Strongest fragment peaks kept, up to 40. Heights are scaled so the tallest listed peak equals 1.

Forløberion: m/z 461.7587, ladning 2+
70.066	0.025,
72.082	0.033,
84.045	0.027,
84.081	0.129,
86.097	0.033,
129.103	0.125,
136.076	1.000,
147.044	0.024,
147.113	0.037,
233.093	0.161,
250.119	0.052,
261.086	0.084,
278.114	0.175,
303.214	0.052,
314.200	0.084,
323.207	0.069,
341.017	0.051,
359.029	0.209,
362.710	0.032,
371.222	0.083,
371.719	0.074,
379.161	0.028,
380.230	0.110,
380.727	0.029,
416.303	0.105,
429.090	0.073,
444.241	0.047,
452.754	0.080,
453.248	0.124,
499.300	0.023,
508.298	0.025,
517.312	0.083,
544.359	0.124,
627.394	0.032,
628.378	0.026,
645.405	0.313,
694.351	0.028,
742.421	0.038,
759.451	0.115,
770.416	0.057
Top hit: YNTQLRK
Conf.: near certain, 99%
Modifications: none
Mass error: -0.4 ppm
Backbone bonds with an ion: 6 of 6
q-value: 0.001
Observed mass: 921.503 Da
Order not shown by the fragments: none
Marked peaks: 84.045 -> immonium Q-NH3; 84.081 -> immonium K-NH3; 86.097 -> immonium L/I; 129.103 -> y1-H2O; 136.076 -> immonium Y; 147.113 -> y1; 250.119 -> a2; 261.086 -> b2-NH3; 278.114 -> b2; 303.214 -> y2; 314.200 -> y5-H2O(2+); 323.207 -> y5(2+); 371.222 -> y6-H2O(2+); 371.719 -> y6-NH3(2+); 379.161 -> b3; 380.230 -> y6(2+); 416.303 -> y3; 452.754 -> precursor-H2O(2+); 453.248 -> precursor-NH3(2+); 499.300 -> int. TQLR; 544.359 -> y4; 627.394 -> y5-H2O; 628.378 -> y5-NH3; 645.405 -> y5; 742.421 -> y6-NH3; 759.451 -> y6

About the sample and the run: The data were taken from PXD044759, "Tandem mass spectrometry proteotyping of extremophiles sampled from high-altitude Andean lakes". Sample details: organism: unclassified Chromatiaceae bacterium; strain: isolate SS13; material: cells. The digest was prepared with trypsin. The instrument in this experiment was Q Exactive HF.